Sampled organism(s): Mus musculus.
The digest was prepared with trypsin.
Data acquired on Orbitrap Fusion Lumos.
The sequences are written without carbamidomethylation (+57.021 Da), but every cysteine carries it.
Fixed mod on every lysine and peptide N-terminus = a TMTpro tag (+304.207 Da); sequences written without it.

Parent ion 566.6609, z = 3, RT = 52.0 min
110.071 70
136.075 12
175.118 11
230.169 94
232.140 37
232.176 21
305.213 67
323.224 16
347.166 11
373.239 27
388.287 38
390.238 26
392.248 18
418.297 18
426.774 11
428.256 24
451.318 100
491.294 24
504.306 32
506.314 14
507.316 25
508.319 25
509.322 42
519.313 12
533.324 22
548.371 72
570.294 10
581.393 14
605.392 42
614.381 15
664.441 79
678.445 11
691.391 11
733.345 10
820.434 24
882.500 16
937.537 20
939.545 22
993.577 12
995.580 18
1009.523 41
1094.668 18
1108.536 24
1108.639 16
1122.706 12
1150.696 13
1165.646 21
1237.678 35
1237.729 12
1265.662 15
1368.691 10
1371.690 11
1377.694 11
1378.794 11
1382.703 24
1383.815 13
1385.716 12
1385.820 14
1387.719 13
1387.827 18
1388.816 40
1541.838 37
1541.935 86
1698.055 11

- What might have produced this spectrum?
  - LDGTEVN[Deamidated]GRK, probability 99%

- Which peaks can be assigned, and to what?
  intact tag 305.213, y4++ 390.238, b1 418.297, y1 451.318, b2 533.324, y3 664.441, b4 691.391, b5 820.434, y8 1165.646

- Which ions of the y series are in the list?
  y1, y3, y4 and y8.

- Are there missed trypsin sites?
  1: after R9.